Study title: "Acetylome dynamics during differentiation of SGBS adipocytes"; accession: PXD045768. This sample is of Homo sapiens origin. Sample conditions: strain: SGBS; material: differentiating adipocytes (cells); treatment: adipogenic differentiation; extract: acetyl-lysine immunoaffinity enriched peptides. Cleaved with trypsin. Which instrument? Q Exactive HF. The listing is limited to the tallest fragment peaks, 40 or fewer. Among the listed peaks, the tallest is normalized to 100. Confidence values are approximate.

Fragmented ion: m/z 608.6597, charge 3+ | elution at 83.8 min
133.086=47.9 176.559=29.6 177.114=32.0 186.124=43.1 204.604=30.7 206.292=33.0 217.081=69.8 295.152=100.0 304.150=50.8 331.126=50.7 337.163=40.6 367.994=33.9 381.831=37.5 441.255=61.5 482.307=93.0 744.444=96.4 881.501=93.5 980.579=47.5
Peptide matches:
1) TDNVVDTVVHYVPLPR 90%
Calculated mass: 1822.9577 Da
Precursor mass error: -0.3 ppm
Intensity explained: 52%
Protein: Perilipin-1 (PLIN1, O60240)
Protein's organism: Homo sapiens
Precursor neutral mass: 1822.957 Da
Cleavage: one end was not made by the enzyme
Annotation: [(482.31, "y4"), (744.44, "y6"), (881.50, "y7"), (441.26, "y7++"), (980.58, "y8"), (217.08, "b2"), (331.13, "b3")]